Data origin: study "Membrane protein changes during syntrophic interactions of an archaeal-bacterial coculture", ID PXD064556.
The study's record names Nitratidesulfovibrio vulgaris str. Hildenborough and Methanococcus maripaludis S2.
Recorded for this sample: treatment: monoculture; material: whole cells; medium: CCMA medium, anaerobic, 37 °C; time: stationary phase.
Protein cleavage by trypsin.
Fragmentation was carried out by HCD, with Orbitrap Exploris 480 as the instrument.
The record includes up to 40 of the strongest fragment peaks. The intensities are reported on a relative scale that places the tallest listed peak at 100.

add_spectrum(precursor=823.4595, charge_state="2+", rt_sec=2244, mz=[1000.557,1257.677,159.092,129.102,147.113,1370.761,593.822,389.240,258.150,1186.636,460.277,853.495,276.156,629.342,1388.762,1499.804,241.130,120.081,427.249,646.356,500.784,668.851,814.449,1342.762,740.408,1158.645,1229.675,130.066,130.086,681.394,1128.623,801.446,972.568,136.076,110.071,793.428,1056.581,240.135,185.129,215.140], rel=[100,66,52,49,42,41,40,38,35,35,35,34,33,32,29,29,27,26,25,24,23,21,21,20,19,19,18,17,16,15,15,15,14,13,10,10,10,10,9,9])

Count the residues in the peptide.
Its length is 14 residues.

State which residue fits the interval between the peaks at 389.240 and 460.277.
Spacing 71.037 -> alanine (A), residue mass 71.037.

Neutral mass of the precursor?
The expression (m/z − 1.00728) × 2 evaluates to 1644.904 Da.

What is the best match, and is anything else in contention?
TRPTAVNLFWALEK (confidence 99%)

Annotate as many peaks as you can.
  120.081 imm F
  129.102 y1-H2O
  130.086 y1-NH3
  147.113 y1
  159.092 imm W
  185.129 int. AL
  241.130 b2-NH3
  276.156 y2
  389.240 y3
  427.249 b8(2+)
  460.277 y4
  500.784 b9(2+)
  593.822 b10(2+)
  629.342 b11(2+)
  646.356 y5
  740.408 b7
  793.428 y6
  814.449 p-H2O(2+)
  853.495 b8
  972.568 a9
  1000.557 b9
  1158.645 a10
  1186.636 b10
  1229.675 a11
  1257.677 b11
  1342.762 a12
  1370.761 b12
  1388.762 y12
  1499.804 b13